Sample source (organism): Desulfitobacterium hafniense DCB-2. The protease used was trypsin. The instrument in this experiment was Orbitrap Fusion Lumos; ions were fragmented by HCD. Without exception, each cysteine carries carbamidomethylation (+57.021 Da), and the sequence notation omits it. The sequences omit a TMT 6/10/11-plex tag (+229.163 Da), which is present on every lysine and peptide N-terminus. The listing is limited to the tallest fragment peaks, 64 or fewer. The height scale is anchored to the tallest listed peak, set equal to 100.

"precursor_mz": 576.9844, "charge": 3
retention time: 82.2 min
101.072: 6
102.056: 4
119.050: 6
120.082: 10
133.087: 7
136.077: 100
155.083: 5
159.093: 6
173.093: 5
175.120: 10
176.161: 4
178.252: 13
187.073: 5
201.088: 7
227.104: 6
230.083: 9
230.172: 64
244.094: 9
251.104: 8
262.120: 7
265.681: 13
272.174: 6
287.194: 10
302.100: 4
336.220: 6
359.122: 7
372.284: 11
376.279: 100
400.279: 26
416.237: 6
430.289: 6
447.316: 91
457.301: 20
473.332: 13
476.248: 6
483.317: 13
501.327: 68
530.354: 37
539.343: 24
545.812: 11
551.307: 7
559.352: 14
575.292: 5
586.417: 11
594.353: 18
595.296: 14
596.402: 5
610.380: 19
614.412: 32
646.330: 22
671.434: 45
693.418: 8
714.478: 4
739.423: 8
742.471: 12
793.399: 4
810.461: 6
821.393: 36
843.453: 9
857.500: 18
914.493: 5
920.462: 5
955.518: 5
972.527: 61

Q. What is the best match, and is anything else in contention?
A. GLTIGADDYM[Oxidation]AK - 0.99

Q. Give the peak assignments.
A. 376.279 y1 | 447.316 y2 | 594.353 y3 | 287.194 b1 | 400.279 b2 | 501.327 b3 | 614.412 b4 | 671.434 b5 | 742.471 b6 | 857.500 b7 | 972.527 b8 | 430.289 y2-NH3 | 530.354 y3-CH4SO | 693.418 y4-CH4SO | 483.317 b3-H2O | 596.402 b4-H2O | 372.284 a2 | 473.332 a3 | 586.417 a4 | 714.478 a6 | 187.073 internal AD | 244.094 internal GAD | 302.100 internal ADD | 359.122 internal GADD | 136.077 imm(Y) | 230.172 intact tag

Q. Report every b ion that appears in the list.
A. b1, b2, b3, b4, b5, b6, b7 and b8.

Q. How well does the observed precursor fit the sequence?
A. A theoretical m/z of 576.9796 puts the error at +8.3 ppm.